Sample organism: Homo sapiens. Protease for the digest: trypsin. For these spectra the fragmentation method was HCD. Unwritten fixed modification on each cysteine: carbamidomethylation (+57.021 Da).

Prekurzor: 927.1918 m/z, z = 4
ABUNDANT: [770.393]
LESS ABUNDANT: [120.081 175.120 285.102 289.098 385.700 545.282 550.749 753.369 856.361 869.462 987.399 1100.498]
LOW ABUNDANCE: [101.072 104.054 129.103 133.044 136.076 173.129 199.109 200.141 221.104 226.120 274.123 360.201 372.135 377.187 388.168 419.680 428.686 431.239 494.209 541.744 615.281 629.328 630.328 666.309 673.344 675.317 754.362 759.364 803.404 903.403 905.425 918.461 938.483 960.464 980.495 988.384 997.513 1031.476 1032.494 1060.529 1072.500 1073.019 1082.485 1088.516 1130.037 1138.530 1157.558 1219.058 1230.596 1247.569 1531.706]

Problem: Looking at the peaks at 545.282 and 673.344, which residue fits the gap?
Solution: They sit 128.062 apart, and that matches glutamine (Q) (residue mass 128.059).

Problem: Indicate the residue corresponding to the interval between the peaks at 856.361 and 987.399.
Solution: It works out to 131.038, which fits methionine (M) (residue mass 131.040).

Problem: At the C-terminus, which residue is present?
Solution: Arginine, R.

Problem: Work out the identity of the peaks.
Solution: 175.120 y1, 360.201 y3, 431.239 y4, 545.282 y5, 673.344 y6, 770.393 y7, 385.700 y7^2, 869.462 y8, 997.513 y9, 1157.558 y10, 1531.706 y13, 1130.037 y20^2, 285.102 b2, 372.135 b3, 856.361 b8, 428.686 b8^2, 987.399 b9, 494.209 b9^2, 1100.498 b10, 550.749 b10^2, 1247.569 b11, 903.403 b16^2, 1031.476 b19^2, 1138.530 b21^2, 759.364 b21^3, 753.369 y7-NH3, 377.187 y7-NH3^2, 980.495 y9-NH3, 221.104 b2-CH4SO, 419.680 b8-H2O^2, 1082.485 b10-H2O, 541.744 b10-H2O^2, 615.281 b11-H2O^2, 1072.500 a10, 226.120 int. PQ, 274.123 int. CL, 289.098 int. CQ, 388.168 int. CQV, 101.072 imm(Q), 104.054 imm(M), 120.081 imm(F), 133.044 imm(C(cam))

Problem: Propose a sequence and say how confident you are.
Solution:
1. M(ox)HSPQTSAMLFTVDNEAGKITCLCQVPQNAANR (very high, 99%)

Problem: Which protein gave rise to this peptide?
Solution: Alanine--tRNA ligase, cytoplasmic (AARS1, P49588), residues 880 to 912.

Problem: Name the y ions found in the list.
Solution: y1, y3, y4, y5, y6, y7, y8, y9, y10, y13 and y20.

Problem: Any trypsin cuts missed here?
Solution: The peptide has 1, after K19.